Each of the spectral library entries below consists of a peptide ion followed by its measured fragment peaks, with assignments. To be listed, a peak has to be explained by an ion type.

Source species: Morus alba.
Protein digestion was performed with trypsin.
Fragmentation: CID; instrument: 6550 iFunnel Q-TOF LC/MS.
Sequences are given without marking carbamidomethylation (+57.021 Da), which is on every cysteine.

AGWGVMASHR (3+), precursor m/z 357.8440
101.070: 50 "a2+", 104.052: 26 "imm(M)", 129.065: 47 "b2+", 129.101: 20 "internal GV-CO", 156.593: 8 "y2++",
157.096: 17 "internal GV", 159.090: 89 "imm(W)", 175.116: 5 "y1+", 216.111: 7 "internal GW-CO", 235.628: 4 "y4++",
244.106: 32 "internal GW", 287.148: 5 "a3+", 301.142: 31 "y5++", 312.178: 10 "y2+", 315.146: 20 "b3+",
334.163: 5 "y9+++", 343.173: 12 "internal WGV", 350.677: 10 "y6++", 370.185: 5 "y7-H2O++", 372.164: 16 "b4+",
379.195: 100 "y7++", 382.184: 4 "y3-NH3+", 399.212: 19 "y3+", 443.237: 3 "a5+", 463.717: 39 "y8-NH3++",
470.249: 37 "y4+", 471.239: 8 "b5+", 472.232: 54 "y8++", 500.740: 82 "y9++", 584.274: 4 "b6-H2O+",
601.285: 32 "y5+", 700.353: 5 "y6+", 757.375: 22 "y7+"
Confidence in the match: confident, 99%

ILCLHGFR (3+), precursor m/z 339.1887
86.097: 100 "imm(L/I)", 133.042: 5 "imm(C(cam))", 199.179: 29 "a2+", 227.172: 3 "b2+", 258.642: 9 "y4++",
315.180: 4 "y5++", 322.181: 1 "y2+", 379.202: 15 "y3+", 387.200: 3 "b3+", 395.190: 33 "y6++",
451.737: 76 "y7++", 516.272: 6 "y4+", 629.352: 4 "y5+"
Confidence in the match: confident, 99%

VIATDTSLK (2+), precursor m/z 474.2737
72.080: 28 "imm(V)", 74.059: 2 "imm(T)", 84.082: 3 "imm(K-NH3)", 86.095: 46 "imm(L/I)", 185.165: 82 "a2+",
213.159: 73 "b2+", 260.198: 2 "y2+", 284.198: 9 "b3+", 424.736: 4 "y8++", 465.762: 5 "precursor-NH3++",
563.306: 4 "y5+", 664.350: 11 "y6+", 717.386: 1 "y7-H2O+", 735.388: 100 "y7+", 848.464: 7 "y8+"
Confidence in the match: probable, 90%